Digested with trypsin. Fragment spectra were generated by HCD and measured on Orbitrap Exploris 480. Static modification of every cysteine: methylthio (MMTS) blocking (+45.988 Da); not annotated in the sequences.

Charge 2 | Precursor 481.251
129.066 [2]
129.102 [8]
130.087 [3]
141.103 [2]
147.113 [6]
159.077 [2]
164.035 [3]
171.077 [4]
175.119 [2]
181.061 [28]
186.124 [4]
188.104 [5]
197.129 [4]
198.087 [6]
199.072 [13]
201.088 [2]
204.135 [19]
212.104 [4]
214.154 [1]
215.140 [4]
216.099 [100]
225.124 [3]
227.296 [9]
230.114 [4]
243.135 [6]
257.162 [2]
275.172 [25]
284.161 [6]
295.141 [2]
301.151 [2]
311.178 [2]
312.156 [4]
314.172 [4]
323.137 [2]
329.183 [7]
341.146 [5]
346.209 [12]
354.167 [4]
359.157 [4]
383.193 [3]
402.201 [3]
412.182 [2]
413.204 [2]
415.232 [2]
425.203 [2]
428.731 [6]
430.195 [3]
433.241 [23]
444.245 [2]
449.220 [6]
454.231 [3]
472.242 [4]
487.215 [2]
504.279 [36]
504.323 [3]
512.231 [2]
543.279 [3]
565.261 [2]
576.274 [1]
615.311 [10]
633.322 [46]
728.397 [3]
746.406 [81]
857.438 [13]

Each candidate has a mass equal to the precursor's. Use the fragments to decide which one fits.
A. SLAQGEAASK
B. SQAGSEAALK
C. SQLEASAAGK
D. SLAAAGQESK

SQLEASAAGK, listed as C. Matched b and y ions: 1 for A, 3 for B, 10 for C and 1 for D.

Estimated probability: 99%
Interpreted peaks:
ion	m/z
internal AG	129.066
y1-18	129.102
y1-17	130.087
y1	147.113
internal AS	159.077
y2-18	186.124
a2	188.104
b2-18	198.087
b2-17	199.072
internal EA	201.088
y2	204.135
internal ASA-18	212.104
internal LE-28	215.140
b2	216.099
internal LE-18	225.124
internal ASA	230.114
internal LE	243.135
y3-18	257.162
y3	275.172
internal ASAA	301.151
b3-17	312.156
internal LEA	314.172
b3	329.183
y4	346.209
internal EASA	359.157
y5-18	415.232
y9-18(2+)	428.731
y5	433.241
precursor-18(2+)	472.242
y6	504.279
b5-17	512.231
y7-18	615.311
y7	633.322
y8-18	728.397
y8	746.406
y9-17	857.438